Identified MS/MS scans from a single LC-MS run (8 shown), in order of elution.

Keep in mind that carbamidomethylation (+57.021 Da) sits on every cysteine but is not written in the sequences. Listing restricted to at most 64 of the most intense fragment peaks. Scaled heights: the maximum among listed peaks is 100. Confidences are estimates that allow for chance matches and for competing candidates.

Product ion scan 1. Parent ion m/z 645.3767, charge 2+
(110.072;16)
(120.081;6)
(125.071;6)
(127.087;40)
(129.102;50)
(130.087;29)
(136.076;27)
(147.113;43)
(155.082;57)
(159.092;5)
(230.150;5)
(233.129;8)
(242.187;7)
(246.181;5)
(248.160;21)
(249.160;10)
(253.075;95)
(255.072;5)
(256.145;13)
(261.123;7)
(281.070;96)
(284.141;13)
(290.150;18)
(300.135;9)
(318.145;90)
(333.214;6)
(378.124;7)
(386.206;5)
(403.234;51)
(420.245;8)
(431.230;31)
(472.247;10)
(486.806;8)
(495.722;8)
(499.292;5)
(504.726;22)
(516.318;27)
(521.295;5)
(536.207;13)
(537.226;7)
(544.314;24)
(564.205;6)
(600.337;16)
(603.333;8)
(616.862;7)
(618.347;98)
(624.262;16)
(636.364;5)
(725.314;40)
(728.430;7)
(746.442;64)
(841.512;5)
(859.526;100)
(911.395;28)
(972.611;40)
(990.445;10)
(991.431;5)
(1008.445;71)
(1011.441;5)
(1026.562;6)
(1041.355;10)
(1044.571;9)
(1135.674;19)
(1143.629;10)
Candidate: GPYILKPTSSVK - 0.99
Labelled peaks: 859.526 -> y(8) | 618.347 -> y(6) | 318.145 -> b(3) | 746.442 -> y(7) | 155.082 -> b(2) | 403.234 -> a(4) | 129.102 -> y(1)-H2O | 147.113 -> y(1) | 127.087 -> a(2) | 972.611 -> y(9) | 431.230 -> b(4) | 130.087 -> y(1)-NH3 | 516.318 -> a(5) | 136.076 -> imm(Y) | 544.314 -> b(5) | 1135.674 -> y(10) | 290.150 -> a(3) | 600.337 -> y(6)-H2O | 300.135 -> b(3)-H2O | 1044.571 -> b(10) | 233.129 -> internal PY-CO | 486.806 -> y(9)++ | 420.245 -> y(4) | 728.430 -> y(7)-H2O | 616.862 -> y(11)++ | 261.123 -> internal PY | 242.187 -> internal LK | 1026.562 -> b(10)-H2O | 333.214 -> y(3) | 521.295 -> y(5) | 246.181 -> y(2) | 841.512 -> y(8)-H2O

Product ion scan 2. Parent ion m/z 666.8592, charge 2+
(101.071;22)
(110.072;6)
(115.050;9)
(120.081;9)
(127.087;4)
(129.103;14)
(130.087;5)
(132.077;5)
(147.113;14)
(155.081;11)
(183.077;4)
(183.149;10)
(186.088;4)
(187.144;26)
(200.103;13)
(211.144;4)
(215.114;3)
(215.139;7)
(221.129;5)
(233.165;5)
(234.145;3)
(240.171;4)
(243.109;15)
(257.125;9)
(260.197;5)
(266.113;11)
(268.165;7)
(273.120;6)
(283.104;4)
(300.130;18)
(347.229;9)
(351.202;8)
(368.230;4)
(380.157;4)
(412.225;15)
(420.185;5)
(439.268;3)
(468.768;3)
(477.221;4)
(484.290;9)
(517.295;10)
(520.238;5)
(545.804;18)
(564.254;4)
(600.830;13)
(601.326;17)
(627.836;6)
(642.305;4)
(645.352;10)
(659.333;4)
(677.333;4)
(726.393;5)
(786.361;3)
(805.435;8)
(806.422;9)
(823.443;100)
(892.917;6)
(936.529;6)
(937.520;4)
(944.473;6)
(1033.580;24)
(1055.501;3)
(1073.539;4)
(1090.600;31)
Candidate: [+43.0058]-AQGPLPNQHSLK - 0.90
Labelled peaks: 823.443 -> y(7) | 1090.600 -> y(10) | 1033.580 -> y(9) | 101.071 -> imm(Q) | 300.130 -> b(3) | 545.804 -> y(10)++ | 601.326 -> y(11)-NH3++ | 412.225 -> y(7)++ | 243.109 -> b(2) | 147.113 -> y(1) | 129.103 -> y(1)-H2O | 600.830 -> y(11)-H2O++ | 155.081 -> internal GP | 183.149 -> internal PL-CO | 517.295 -> y(9)++ | 115.050 -> b(1) | 806.422 -> y(7)-NH3 | 347.229 -> y(3) | 484.290 -> y(4) | 805.435 -> y(7)-H2O | 268.165 -> internal GPL | 936.529 -> y(8) | 110.072 -> imm(H) | 130.087 -> y(1)-NH3 | 260.197 -> y(2) | 726.393 -> y(6) | 283.104 -> b(3)-NH3 | 127.087 -> internal GP-CO | 211.144 -> internal PL | 186.088 -> internal QG | 477.221 -> internal PNQH | 564.254 -> internal PNQHS | 677.333 -> internal PNQHSL | 380.157 -> b(4)-NH3 | 468.768 -> y(8)++ | 215.114 -> a(2) | 1055.501 -> b(10)-H2O

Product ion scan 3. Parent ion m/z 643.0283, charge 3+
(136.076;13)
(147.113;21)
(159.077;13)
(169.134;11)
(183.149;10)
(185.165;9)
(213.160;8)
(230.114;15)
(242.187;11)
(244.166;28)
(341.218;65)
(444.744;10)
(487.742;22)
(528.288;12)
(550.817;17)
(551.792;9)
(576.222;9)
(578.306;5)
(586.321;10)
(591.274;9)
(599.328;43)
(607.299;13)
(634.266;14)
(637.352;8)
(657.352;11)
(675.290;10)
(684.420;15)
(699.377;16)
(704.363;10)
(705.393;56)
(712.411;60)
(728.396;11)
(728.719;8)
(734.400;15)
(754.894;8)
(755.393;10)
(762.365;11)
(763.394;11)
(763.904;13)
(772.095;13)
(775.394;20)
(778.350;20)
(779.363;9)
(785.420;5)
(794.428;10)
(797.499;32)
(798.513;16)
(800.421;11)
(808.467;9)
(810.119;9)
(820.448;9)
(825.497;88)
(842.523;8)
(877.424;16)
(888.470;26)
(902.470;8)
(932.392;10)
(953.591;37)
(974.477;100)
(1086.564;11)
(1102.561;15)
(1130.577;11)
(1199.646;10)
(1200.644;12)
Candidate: [+43.0058]-RTINALLKPVCYNPPK - 0.99
Labelled peaks: 974.477 -> y(8) | 825.497 -> b(7) | 341.218 -> y(3) | 712.411 -> b(6) | 599.328 -> b(5) | 953.591 -> b(8) | 797.499 -> a(7) | 244.166 -> y(2) | 487.742 -> y(8)++ | 147.113 -> y(1) | 778.350 -> y(6) | 877.424 -> y(7) | 684.420 -> a(6) | 634.266 -> internal PVCYN | 136.076 -> imm(Y) | 528.288 -> b(4) | 728.396 -> b(12)-NH3++ | 242.187 -> internal LK | 808.467 -> b(7)-NH3 | 551.792 -> y(9)++ | 637.352 -> precursor-NH3+++ | 785.420 -> b(13)-NH3++

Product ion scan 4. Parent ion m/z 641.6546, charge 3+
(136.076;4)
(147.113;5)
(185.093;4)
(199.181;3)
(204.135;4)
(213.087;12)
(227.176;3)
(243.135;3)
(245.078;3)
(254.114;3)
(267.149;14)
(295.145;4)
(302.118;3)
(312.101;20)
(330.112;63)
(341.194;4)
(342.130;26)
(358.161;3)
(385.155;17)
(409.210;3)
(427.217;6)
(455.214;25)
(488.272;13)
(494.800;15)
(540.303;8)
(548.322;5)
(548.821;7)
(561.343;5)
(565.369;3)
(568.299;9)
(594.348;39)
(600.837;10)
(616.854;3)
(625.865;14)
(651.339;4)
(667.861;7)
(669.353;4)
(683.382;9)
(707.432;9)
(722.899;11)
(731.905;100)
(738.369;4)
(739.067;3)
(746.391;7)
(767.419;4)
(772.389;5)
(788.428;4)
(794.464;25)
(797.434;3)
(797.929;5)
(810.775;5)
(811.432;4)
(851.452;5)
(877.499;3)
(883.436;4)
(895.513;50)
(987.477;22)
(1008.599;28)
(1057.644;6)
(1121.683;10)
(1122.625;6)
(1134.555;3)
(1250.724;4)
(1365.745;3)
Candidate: [-17.0265]-QSMMPDELLTSLPRHGK - 0.99
Labelled peaks: 731.905 -> y(13)++ | 330.112 -> b(3) | 895.513 -> y(8) | 594.348 -> y(5) | 1008.599 -> y(9) | 342.130 -> internal PDE | 794.464 -> y(7) | 455.214 -> internal PDEL | 312.101 -> b(3)-H2O | 625.865 -> y(11)++ | 213.087 -> internal PD | 722.899 -> y(13)-H2O++ | 1121.683 -> y(10) | 568.299 -> internal PDELL | 707.432 -> y(6) | 683.382 -> y(12)++ | 147.113 -> y(1) | 561.343 -> y(10)++ | 185.093 -> internal PD-CO | 204.135 -> y(2) | 788.428 -> y(14)-H2O++ | 1250.724 -> y(11) | 341.194 -> y(3) | 1365.745 -> y(12) | 877.499 -> y(8)-H2O | 302.118 -> a(3) | 243.135 -> internal EL | 199.181 -> internal LL-CO | 358.161 -> internal DEL | 245.078 -> internal DE | 227.176 -> internal LL | 616.854 -> y(11)-H2O++

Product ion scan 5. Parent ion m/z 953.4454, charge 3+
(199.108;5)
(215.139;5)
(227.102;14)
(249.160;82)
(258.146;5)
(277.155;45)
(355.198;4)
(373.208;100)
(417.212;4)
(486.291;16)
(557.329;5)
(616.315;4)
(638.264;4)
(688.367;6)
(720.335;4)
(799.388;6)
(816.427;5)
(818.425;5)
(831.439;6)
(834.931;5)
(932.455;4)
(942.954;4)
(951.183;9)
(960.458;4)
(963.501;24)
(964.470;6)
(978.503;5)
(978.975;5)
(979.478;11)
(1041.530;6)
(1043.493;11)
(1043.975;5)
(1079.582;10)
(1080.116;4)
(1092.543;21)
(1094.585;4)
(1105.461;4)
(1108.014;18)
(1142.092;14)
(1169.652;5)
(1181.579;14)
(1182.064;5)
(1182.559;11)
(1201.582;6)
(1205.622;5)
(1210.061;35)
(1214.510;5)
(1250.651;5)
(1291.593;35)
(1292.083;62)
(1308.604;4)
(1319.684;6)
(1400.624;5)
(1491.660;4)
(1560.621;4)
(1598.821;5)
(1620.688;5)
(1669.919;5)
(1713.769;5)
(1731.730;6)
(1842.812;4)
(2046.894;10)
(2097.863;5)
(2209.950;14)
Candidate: YLYGFEEYCRSANIEFQMALPEK - 0.99
Labelled peaks: 373.208 -> y(3) | 249.160 -> a(2) | 1292.083 -> b(21)++ | 277.155 -> b(2) | 1210.061 -> y(20)++ | 1291.593 -> y(21)++ | 963.501 -> y(8) | 1092.543 -> y(9) | 1108.014 -> y(18)++ | 486.291 -> y(4) | 227.102 -> internal PE | 1043.493 -> y(17)++ | 979.478 -> y(16)++ iso1 | 1319.684 -> y(11) | 688.367 -> y(6) | 978.975 -> y(16)++ | 258.146 -> y(2)-H2O | 557.329 -> y(5) | 816.427 -> y(7) | 1205.622 -> y(10) | 199.108 -> internal PE-CO | 355.198 -> y(3)-H2O

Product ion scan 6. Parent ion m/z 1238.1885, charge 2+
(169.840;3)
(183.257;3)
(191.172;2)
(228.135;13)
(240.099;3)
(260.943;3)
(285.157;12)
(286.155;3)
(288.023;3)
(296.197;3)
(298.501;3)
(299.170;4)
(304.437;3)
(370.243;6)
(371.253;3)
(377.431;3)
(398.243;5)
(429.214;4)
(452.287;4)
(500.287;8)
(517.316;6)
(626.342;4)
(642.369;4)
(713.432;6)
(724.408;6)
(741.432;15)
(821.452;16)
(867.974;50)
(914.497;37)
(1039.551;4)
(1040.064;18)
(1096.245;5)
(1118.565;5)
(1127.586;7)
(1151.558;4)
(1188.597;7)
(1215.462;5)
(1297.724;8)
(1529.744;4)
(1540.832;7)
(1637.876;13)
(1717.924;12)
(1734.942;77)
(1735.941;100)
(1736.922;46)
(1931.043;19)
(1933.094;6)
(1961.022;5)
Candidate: VQGIFPVPPGSVGINVPTNDLNLK - 0.90
Labelled peaks: 1735.941 -> y(17) iso1 | 1734.942 -> y(17) | 867.974 -> y(17)++ | 914.497 -> y(8) | 1931.043 -> y(19) | 821.452 -> b(8)-NH3 | 741.432 -> b(7) | 1637.876 -> y(16) | 228.135 -> b(2) | 1717.924 -> y(17)-NH3 | 285.157 -> b(3) | 1297.724 -> y(12) | 1540.832 -> y(15) | 1127.586 -> y(10) | 724.408 -> b(7)-NH3 | 713.432 -> a(7) | 370.243 -> a(4) | 398.243 -> b(4) | 299.170 -> internal QGI | 642.369 -> b(6) | 1039.551 -> y(20)++

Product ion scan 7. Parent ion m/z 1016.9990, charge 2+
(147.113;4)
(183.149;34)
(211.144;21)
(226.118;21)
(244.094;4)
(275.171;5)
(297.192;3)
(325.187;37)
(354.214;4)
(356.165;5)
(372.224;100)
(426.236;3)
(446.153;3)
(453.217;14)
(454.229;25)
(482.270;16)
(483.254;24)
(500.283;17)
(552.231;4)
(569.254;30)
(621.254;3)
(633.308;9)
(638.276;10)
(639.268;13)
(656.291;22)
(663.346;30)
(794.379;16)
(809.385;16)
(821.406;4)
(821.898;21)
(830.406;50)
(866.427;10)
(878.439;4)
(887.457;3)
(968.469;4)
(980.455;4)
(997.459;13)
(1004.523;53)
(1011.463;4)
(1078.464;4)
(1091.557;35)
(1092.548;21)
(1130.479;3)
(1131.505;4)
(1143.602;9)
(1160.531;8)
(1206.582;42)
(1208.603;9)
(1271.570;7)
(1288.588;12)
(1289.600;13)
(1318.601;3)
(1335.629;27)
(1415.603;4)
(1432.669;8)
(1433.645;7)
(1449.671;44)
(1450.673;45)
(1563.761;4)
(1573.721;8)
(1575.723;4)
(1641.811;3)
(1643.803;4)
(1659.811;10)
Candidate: CVLPLNEDSPLMYQPQK at M+1 - 0.90
Labelled peaks: 372.224 -> y(3) | 1004.523 -> y(8) | 830.406 -> y(14)++ | 1450.673 -> y(12) iso1 | 1449.671 -> y(12) | 1206.582 -> y(10) | 325.187 -> internal PLN | 1091.557 -> y(9) | 183.149 -> internal LP-CO | 663.346 -> y(5) | 569.254 -> internal PLNED | 1335.629 -> y(11) | 454.229 -> internal PLNE | 483.254 -> y(4)-NH3 | 656.291 -> internal PLNEDS | 821.898 -> y(14)-NH3++ | 226.118 -> internal QP | 211.144 -> internal LP | 500.283 -> y(4) | 794.379 -> y(6) | 809.385 -> b(7)-NH3 | 482.270 -> y(4)-H2O | 1659.811 -> y(14) | 633.308 -> internal PLMYQ | 275.171 -> y(2) | 878.439 -> y(15)-NH3++ | 354.214 -> y(3)-H2O | 147.113 -> y(1) | 244.094 -> internal NE | 821.406 -> y(14)-H2O++ | 1318.601 -> y(11)-NH3 | 446.153 -> internal NEDS

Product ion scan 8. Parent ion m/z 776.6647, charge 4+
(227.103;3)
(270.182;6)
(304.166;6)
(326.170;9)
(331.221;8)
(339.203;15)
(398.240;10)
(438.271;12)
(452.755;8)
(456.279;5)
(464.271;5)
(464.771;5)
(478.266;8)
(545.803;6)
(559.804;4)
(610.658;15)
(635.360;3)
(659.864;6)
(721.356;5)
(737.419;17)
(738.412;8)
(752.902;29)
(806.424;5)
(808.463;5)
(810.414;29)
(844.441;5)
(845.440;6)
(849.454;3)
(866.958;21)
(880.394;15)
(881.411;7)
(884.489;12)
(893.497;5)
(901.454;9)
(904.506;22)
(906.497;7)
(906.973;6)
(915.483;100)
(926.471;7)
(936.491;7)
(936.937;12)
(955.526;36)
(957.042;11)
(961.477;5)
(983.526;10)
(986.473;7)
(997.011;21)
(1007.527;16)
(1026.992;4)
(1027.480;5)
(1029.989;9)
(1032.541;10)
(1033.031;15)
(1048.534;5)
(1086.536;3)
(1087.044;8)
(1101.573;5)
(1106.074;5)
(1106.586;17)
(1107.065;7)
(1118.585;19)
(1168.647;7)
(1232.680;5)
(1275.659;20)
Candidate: [+43.0058]-IPTAKPELFAYPLDWSIVDSILMERR - 0.90
Labelled peaks: 915.483 -> y(15)++ | 752.902 -> y(12)++ | 810.414 -> y(13)++ | 904.506 -> y(7) | 866.958 -> y(14)++ | 997.011 -> y(16)++ | 1275.659 -> y(21)++ | 610.658 -> y(15)+++ | 1032.541 -> y(17)++ | 398.240 -> internal PTAK | 326.170 -> internal PLD | 331.221 -> y(2) | 452.755 -> y(7)++ | 906.973 -> y(15)-NH3++ | 659.864 -> y(11)++ | 721.356 -> internal PELFAY | 1106.074 -> y(18)++ | 1101.573 -> y(9)-NH3 | 559.804 -> y(9)++ | 227.103 -> internal PE

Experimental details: In terms of species, the sample is from Homo sapiens. Recorded for this sample: strain: U2OS; treatment: untreated; time: 0 h; extract: His10-SUMO-2 conjugate purification (denaturing). The enzyme used for digestion was trypsin. Fragmentation technique: HCD.